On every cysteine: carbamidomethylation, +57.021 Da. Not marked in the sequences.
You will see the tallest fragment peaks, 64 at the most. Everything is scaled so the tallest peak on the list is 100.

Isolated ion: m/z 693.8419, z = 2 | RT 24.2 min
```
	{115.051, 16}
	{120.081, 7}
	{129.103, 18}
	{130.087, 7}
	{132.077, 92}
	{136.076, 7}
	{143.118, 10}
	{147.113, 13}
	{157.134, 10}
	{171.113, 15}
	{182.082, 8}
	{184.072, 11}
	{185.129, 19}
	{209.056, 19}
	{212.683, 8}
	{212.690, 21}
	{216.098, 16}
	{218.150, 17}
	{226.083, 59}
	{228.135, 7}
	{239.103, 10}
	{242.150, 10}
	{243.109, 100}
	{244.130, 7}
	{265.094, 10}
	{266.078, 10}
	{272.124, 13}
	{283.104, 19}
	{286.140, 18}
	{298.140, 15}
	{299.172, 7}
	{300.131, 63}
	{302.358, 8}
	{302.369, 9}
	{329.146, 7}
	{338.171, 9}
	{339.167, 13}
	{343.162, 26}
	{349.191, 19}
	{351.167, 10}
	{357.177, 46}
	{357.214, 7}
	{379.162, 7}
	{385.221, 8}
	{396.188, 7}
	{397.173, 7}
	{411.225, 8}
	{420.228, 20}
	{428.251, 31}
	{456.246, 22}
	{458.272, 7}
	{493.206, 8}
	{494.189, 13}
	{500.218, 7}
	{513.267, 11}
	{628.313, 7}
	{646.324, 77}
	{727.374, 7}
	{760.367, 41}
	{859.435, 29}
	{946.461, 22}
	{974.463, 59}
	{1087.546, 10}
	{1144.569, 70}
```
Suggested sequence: NQGIDVNPEAMAK 99%
Mods: none | Elemental formula: C57H95N17O21S | Monoisotopic mass: 1385.6609 Da | Mass error: +6.0 ppm | Explained intensity: 55% | Backbone bonds with an ion: 10 of 12 | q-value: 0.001 | Measured neutral mass: 1385.669 Da
Labelled peaks:
```
	{115.051, 16} unassigned
	{120.081, 7} unassigned
	{129.103, 18} y1-H2O
	{130.087, 7} y1-NH3
	{132.077, 92} unassigned
	{136.076, 7} unassigned
	{143.118, 10} int GI-CO
	{147.113, 13} y1
	{157.134, 10} unassigned
	{171.113, 15} int GI
	{182.082, 8} unassigned
	{184.072, 11} unassigned
	{185.129, 19} unassigned
	{209.056, 19} unassigned
	{212.683, 8} unassigned
	{212.690, 21} unassigned
	{216.098, 16} unassigned
	{218.150, 17} y2
	{226.083, 59} b2-NH3
	{228.135, 7} unassigned
	{239.103, 10} unassigned
	{242.150, 10} unassigned
	{243.109, 100} b2
	{244.130, 7} unassigned
	{265.094, 10} unassigned
	{266.078, 10} unassigned
	{272.124, 13} unassigned
	{283.104, 19} b3-NH3
	{286.140, 18} int GID
	{298.140, 15} int PEA
	{299.172, 7} int QGI
	{300.131, 63} b3
	{302.358, 8} unassigned
	{302.369, 9} unassigned
	{329.146, 7} int DVN
	{338.171, 9} unassigned
	{339.167, 13} unassigned
	{343.162, 26} unassigned
	{349.191, 19} y3
	{351.167, 10} unassigned
	{357.177, 46} unassigned
	{357.214, 7} unassigned
	{379.162, 7} unassigned
	{385.221, 8} unassigned
	{396.188, 7} b4-NH3
	{397.173, 7} unassigned
	{411.225, 8} unassigned
	{420.228, 20} y4
	{428.251, 31} unassigned
	{456.246, 22} unassigned
	{458.272, 7} unassigned
	{493.206, 8} unassigned
	{494.189, 13} unassigned
	{500.218, 7} int PEAMA
	{513.267, 11} unassigned
	{628.313, 7} y6-H2O
	{646.324, 77} y6
	{727.374, 7} unassigned
	{760.367, 41} y7
	{859.435, 29} y8
	{946.461, 22} unassigned
	{974.463, 59} y9
	{1087.546, 10} y10
	{1144.569, 70} y11
```

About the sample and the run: Sample source (organism): Legionella pneumophila. Sucrose gradient membrane fractionation into 12 fractions, optional 8 M urea extraction, SDS-PAGE, in-gel trypsin/chymotrypsin digestion; Easy-nLC 1200 reversed phase 57 or 87 min gradient, Q Exactive HF data-dependent HCD. Proteolysis: trypsin. These are HCD spectra.